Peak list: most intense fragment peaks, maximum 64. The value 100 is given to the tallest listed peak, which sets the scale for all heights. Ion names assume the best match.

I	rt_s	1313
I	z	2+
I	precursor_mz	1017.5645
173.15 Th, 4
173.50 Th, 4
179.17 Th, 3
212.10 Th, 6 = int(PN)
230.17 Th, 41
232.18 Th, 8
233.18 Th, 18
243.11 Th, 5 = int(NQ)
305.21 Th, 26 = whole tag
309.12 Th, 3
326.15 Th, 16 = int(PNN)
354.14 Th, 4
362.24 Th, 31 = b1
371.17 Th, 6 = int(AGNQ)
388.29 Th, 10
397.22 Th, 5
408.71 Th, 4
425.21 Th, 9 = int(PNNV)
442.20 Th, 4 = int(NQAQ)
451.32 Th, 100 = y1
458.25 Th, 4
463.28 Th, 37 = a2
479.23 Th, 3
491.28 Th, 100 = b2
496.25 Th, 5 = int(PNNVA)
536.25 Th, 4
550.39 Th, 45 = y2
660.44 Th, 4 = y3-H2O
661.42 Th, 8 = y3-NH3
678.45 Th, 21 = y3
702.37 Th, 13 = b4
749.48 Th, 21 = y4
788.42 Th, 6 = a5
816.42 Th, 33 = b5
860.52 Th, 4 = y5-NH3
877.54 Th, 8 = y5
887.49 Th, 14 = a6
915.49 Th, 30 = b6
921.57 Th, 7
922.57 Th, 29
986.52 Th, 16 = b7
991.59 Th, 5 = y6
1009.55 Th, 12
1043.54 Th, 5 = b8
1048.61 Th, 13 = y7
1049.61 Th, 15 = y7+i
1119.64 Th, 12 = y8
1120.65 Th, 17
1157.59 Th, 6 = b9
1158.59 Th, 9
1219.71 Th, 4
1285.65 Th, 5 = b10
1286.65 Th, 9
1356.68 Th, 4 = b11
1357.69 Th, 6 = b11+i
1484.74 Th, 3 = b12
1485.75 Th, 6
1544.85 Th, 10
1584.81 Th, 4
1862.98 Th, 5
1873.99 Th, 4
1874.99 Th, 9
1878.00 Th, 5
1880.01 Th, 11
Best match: (tmtpro)-GEPNNVAGNQAQVK(tmtpro)
Probability: 99%
Mods: a TMTpro tag on the N-terminus and a TMTpro tag on K14 | Molecular formula: C74[13C]14H146N22[15N]4O28 | Intensity explained: 71% | Bond coverage: 12 of 13 | Source protein: Peptidyl-prolyl cis-trans isomerase FKBP4 (Fkbp4, Q9QVC8) | Organism: Rattus norvegicus | Precursor neutral mass: 2033.114 Da

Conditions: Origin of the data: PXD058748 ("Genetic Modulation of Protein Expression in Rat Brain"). Sample species: Rattus norvegicus. Sample conditions: material: whole brain. The protease used was trypsin. Acquired on Orbitrap Fusion with HCD.